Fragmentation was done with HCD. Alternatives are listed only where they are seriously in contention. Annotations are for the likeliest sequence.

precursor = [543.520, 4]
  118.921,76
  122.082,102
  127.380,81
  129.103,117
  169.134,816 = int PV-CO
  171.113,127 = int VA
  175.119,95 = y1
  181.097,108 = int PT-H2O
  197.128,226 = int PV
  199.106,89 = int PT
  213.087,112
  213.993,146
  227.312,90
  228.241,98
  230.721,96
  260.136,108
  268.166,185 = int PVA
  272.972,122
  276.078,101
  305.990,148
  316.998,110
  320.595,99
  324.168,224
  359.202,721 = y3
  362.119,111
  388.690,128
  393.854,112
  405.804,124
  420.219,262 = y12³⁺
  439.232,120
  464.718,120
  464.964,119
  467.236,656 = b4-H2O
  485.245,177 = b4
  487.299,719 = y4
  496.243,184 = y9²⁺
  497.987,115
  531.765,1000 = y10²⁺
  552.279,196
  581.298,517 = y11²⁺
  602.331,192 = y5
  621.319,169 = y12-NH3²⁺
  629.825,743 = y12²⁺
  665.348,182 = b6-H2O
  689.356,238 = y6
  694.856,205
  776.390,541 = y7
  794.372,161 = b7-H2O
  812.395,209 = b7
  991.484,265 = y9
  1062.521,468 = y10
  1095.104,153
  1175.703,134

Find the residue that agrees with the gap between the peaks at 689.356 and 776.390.
It works out to 87.034, which fits serine (S) (residue mass 87.032).

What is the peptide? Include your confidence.
EARQPTETPVASQSSDKPSR (confidence 90%)

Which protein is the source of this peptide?
Cell division cycle-associated protein 3 (CDCA3, Q99618), residues 154 to 173.